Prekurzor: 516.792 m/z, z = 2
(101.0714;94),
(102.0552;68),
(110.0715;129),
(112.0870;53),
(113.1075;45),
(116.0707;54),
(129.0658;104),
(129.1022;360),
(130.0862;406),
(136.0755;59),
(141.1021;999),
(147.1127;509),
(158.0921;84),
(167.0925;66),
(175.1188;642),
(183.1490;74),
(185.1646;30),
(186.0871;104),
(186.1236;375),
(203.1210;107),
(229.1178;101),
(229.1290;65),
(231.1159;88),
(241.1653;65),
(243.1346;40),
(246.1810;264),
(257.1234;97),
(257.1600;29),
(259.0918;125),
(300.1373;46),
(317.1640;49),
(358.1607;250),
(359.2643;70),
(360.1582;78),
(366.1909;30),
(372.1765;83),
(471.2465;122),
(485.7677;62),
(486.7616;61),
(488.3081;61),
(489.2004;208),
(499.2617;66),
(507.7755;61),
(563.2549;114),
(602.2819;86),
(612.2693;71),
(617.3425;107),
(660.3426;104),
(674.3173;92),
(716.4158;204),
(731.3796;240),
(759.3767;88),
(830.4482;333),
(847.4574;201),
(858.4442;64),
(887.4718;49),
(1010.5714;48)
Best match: (cam)-KMVEEIVK (medium); alternatively K(cam)MVEEIVK (very low)
Positional isomers that this scan does not fully resolve.
Species: Mus musculus
Matched peaks (best match):
(101.0714;94) = unknown,
(102.0552;68) = immonium E,
(110.0715;129) = unknown,
(112.0870;53) = unknown,
(113.1075;45) = unknown,
(116.0707;54) = unknown,
(129.0658;104) = unknown,
(129.1022;360) = y1-H2O,
(130.0862;406) = y1-NH3,
(136.0755;59) = unknown,
(141.1021;999) = unknown,
(147.1127;509) = y1,
(158.0921;84) = unknown,
(167.0925;66) = unknown,
(175.1188;642) = unknown,
(183.1490;74) = unknown,
(185.1646;30) = unknown,
(186.0871;104) = unknown,
(186.1236;375) = b1,
(203.1210;107) = unknown,
(229.1178;101) = unknown,
(229.1290;65) = unknown,
(231.1159;88) = unknown,
(241.1653;65) = unknown,
(243.1346;40) = unknown,
(246.1810;264) = y2,
(257.1234;97) = unknown,
(257.1600;29) = unknown,
(259.0918;125) = unknown,
(300.1373;46) = b2-NH3,
(317.1640;49) = b2,
(358.1607;250) = internal VEE,
(359.2643;70) = y3,
(360.1582;78) = internal MVE,
(366.1909;30) = unknown,
(372.1765;83) = internal EEI,
(471.2465;122) = internal VEEI,
(485.7677;62) = unknown,
(486.7616;61) = unknown,
(488.3081;61) = y4,
(489.2004;208) = internal MVEE,
(499.2617;66) = unknown,
(507.7755;61) = unknown,
(563.2549;114) = unknown,
(602.2819;86) = unknown,
(612.2693;71) = unknown,
(617.3425;107) = unknown,
(660.3426;104) = unknown,
(674.3173;92) = b5,
(716.4158;204) = y6,
(731.3796;240) = unknown,
(759.3767;88) = unknown,
(830.4482;333) = unknown,
(847.4574;201) = y7,
(858.4442;64) = unknown,
(887.4718;49) = unknown,
(1010.5714;48) = unknown

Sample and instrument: Sample source (organism): Mus musculus. The study used heparin affinity proteomics to identify heparin-binding proteins in pancreas and plasma of normal mice and mice with caerulein-induced acute pancreatitis. This dataset covers the heparin-bound fraction of plasma from normal mice and mice with acute pancreatitis. Citrated plasma diluted, heparin affinity chromatography, 2 M NaCl eluate adsorbed on StrataClean beads, on-bead trypsin digestion, yeast enolase spike; nanoLC C18 2 h gradient, Q Exactive top10 data-dependent acquisition, Top3 label-free quantification. The sample: strain: CD1; material: plasma; extract: heparin-bound fraction; health: normal pancreas. Enzymatic digestion was performed using trypsin. Measured on Q Exactive.